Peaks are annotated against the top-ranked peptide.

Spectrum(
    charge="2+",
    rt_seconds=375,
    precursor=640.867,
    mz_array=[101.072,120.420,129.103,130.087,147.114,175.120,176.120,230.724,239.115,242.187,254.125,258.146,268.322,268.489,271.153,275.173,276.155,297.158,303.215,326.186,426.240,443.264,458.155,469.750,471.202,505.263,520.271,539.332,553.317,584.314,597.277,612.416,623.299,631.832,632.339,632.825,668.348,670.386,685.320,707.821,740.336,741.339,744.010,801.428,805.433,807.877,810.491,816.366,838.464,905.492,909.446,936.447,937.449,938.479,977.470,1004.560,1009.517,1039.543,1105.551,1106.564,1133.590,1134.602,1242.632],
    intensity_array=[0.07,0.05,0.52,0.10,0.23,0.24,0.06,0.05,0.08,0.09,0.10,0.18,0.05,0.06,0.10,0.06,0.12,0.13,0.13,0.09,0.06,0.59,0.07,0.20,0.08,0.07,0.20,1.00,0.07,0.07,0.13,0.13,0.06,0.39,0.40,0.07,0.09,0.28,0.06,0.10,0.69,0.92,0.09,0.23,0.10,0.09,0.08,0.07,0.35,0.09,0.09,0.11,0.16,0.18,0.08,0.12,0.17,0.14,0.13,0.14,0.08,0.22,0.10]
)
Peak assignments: 147.114 y1, 275.173 y2, 443.264 y4, 670.386 y7, 801.428 y8, 938.479 y9, 469.750 y9++, 1039.543 y10, 520.271 y10++, 584.314 y11++, 242.187 b2, 668.348 b6, 838.464 b8, 1134.602 b11, 129.103 y1-H2O, 130.087 y1-NH3, 258.146 y2-NH3, 426.240 y4-NH3, 632.339 precursor-NH3++, 297.158 PAQ internal, 101.072 imm. Q
Proposed peptide: LKTHMGAVPAQK
Certainty: near certain, 99%
Molecular formula: C56H97N17O15S
Matched intensity: 40%
Bond coverage: 9 of 11
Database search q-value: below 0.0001
Species: Acididesulfobacillus acetoxydans
Observed mass: 1279.719 Da
Order not fixed by the main ion series: A7-V8, P9-A10

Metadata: The analysed material came from Acididesulfobacillus acetoxydans. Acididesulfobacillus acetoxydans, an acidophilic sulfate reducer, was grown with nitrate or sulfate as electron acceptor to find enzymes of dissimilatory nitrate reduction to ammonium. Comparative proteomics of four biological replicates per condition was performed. The sample: strain: DSM 29876; material: cells; medium: anoxic basal medium with glycerol and yeast extract; time: mid-exponential phase; treatment: nitrate as electron acceptor (20 mM nitrate). The digest was prepared with trypsin. Tandem mass spectra were obtained on Orbitrap Exploris 480 by means of HCD fragmentation.